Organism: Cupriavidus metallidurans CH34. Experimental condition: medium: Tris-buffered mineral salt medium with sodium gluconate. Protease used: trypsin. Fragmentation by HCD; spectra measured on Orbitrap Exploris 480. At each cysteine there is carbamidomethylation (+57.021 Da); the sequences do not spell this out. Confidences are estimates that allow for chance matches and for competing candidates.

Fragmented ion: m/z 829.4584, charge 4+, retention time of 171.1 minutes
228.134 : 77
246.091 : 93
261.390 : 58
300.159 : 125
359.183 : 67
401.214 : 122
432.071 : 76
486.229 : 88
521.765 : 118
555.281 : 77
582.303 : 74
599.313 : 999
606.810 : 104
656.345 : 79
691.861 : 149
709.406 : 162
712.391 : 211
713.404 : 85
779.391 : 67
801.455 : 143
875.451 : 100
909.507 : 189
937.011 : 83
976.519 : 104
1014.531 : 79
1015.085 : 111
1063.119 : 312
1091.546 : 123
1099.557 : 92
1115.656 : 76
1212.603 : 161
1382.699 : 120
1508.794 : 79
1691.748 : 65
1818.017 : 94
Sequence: TINTMFALAGVAPPLPIVETYSVKPMATLLR
Estimated confidence: low
Precursor neutral mass: 3313.804 Da
Fragment annotation: 228.134 int(AGV), 779.391 b7, 801.455 y7, 909.507 y16^2, 1063.119 y19^2, 1115.656 y10, 1508.794 y13, 1818.017 y16
Looks chimeric with: LALEGDKGELGEVAIMNLADALDTYIPTPER, charge 4, m/z 829.43; its peaks: 401.214 y3, 599.313 y5, 712.391 y6, 1212.603 b12